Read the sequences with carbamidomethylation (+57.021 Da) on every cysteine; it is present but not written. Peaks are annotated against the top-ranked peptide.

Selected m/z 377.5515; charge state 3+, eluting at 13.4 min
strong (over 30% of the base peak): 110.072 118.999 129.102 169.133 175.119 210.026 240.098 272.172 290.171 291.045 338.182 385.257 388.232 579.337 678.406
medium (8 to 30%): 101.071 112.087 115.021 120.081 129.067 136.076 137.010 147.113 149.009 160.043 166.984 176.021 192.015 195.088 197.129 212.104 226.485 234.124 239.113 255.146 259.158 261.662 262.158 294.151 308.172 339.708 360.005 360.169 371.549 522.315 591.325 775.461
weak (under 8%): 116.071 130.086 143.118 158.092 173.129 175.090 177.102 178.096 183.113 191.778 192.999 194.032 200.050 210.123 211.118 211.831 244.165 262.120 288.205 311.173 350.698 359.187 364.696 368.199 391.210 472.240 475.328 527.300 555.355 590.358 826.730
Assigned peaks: 175.12: y_1 +R | 272.17: y_2 +P | 385.26: y_3 +I | 522.32: y_4 +H | 261.66: y_4++ | 579.34: y_5 +G | 290.17: y_5++ | 678.41: y_6 +V | 339.71: y_6++ | 775.46: y_7 +P | 388.23: y_7++ | 259.16: y_7+++ | 158.09: y_1-NH3 | 255.15: y_2-NH3 | 239.11: b_2-H2O | 240.10: b_2-NH3 | 338.18: b_3-H2O | 591.33: b_6-H2O | 364.70: b_7-H2O++ | 101.07: a_1 | 371.55: p-H2O+++ | 169.13: VP-CO internal | 195.09: GH internal | 197.13: VP internal | 308.17: GHI internal | 391.21: PVGH internal | 110.07: imm H | 112.09: imm R-NH3
Likeliest peptide: QQVPVGHIPR
Confidence: 99%
PTMs: none; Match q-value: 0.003; Peptide ends: one end was not made by the enzyme

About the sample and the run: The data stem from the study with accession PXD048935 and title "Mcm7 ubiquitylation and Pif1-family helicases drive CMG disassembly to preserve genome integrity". Biological source: Saccharomyces cerevisiae. Recorded for this sample: strain: W303 background; material: cell extract immunoprecipitate; time: mid S-phase; extract: IgG immunoprecipitation, gel lane cut into 40 slices. Digested with trypsin. These spectra were measured on Orbitrap Exploris 480.